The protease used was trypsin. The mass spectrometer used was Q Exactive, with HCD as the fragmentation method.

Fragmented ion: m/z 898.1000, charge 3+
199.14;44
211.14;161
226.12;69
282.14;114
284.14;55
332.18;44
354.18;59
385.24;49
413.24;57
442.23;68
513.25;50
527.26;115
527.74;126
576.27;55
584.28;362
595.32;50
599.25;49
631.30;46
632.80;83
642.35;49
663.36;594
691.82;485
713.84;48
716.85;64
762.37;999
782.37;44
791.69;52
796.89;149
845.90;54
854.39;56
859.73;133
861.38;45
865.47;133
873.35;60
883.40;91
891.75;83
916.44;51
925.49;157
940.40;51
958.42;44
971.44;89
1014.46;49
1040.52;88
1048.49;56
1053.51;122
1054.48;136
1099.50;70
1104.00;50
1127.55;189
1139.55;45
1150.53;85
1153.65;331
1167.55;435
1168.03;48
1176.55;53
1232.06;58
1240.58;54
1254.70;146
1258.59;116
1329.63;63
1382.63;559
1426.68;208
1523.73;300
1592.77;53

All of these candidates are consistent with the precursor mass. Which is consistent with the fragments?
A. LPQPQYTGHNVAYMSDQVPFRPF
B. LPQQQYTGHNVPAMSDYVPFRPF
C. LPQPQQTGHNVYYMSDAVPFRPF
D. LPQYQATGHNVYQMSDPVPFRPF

B, namely LPQQQYTGHNVPAMSDYVPFRPF. b and y ions with a match: 3 for A, 16 for B, 4 for C and 3 for D.

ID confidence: 99%
Interpreted peaks: 663.36 y5+ | 332.18 y5++ | 925.49 y7+ | 1040.52 y8+ | 1127.55 y9+ | 1258.59 y10+ | 1329.63 y11+ | 1426.68 y12+ | 713.84 y12++ | 211.14 b2+ | 595.32 b5+ | 916.44 b8+ | 1053.51 b9+ | 527.26 b9++ | 1167.55 b10+ | 584.28 b10++ | 1240.58 y10-H2O+ | 1150.53 b10-NH3+ | 1139.55 a10+ | 354.18 PQQ internal